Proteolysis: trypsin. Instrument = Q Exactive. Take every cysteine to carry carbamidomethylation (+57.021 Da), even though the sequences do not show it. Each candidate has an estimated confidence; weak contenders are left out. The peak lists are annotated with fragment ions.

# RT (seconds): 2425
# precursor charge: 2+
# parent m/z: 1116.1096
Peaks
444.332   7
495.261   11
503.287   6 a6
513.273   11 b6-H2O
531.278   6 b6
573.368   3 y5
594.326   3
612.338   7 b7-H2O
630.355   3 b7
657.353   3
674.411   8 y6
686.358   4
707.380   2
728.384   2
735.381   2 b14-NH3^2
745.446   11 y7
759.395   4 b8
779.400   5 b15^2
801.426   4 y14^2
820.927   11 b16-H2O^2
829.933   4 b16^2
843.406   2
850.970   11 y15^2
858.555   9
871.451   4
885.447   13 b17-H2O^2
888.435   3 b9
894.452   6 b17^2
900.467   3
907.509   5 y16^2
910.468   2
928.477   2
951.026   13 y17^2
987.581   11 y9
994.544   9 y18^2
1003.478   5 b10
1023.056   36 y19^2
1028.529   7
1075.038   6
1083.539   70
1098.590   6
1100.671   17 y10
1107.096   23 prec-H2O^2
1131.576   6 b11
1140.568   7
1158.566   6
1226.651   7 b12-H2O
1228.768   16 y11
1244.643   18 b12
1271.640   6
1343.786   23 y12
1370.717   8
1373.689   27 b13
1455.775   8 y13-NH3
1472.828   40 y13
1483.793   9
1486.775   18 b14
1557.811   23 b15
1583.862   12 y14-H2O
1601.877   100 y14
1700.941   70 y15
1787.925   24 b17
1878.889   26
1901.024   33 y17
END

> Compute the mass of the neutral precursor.
M = (m/z − 1.00728) × 2 = 2230.205 Da.

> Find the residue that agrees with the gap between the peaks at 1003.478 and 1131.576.
Measured gap 128.098 versus residue mass 128.095: a match to lysine (K).

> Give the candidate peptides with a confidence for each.
SVGSSLVEEDKLELATELLAK - 0.99

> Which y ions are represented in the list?
y5, y6, y7, y9, y10, y11, y12, y13, y14, y15, y16, y17, y18 and y19.

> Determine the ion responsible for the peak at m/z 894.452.
The peak at m/z 894.452 comes from b17^2, that is, the first 17 residues (SVGSSLVEEDKLELATE), charge 2+.

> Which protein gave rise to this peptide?
Phosphoglycerate kinase 1, chloroplastic (PGK1, Q9LD57), residues 312 to 332.